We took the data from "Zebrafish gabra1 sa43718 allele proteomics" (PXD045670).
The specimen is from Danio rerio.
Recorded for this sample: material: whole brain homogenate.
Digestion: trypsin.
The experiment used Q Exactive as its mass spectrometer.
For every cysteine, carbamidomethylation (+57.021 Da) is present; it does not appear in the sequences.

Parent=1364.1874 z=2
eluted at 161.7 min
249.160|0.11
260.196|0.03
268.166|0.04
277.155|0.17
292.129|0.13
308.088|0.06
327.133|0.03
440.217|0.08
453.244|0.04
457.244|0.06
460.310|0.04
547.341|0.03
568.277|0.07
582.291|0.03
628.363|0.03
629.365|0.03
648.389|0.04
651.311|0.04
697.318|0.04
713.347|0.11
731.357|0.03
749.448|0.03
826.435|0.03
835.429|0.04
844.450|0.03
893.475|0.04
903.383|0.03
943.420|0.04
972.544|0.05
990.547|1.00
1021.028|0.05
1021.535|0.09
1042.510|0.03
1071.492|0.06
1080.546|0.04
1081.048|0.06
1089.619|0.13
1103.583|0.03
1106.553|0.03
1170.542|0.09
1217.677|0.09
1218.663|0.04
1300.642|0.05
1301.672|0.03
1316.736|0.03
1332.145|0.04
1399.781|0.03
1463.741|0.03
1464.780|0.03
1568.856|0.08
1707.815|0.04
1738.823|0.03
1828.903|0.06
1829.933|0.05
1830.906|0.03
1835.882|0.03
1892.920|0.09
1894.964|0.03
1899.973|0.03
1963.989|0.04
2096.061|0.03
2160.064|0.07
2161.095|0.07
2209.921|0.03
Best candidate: IYYQPVAGGAEDM[Oxidation]VQVPGSTTSTVLK
Certainty: 99%
Precursor mass error: +4.7 ppm | Intensity explained: 62% | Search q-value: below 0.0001 | Observed mass: 2726.360 Da
What each peak is: y10 990.547, b2 277.155, internal-YQ 292.129, y11 1089.619, a2 249.160, y19 1892.920, y12 1217.677, b3 440.217, b4 568.277, y22 2160.064, y22(2+) M+1 1081.048, y10-H2O 972.544, y16 1707.815, y4 460.310, y6 648.389, y22(2+) 1080.546, b7 835.429, internal-PVA 268.166, internal-PVAGGA 453.244, y20 1963.989, y2 260.196, y18 1835.882, y20-CH4SO 1899.973, y14-CH4SO 1399.781, internal-YY 327.133, y13 1316.736, y5 547.341, y7 749.448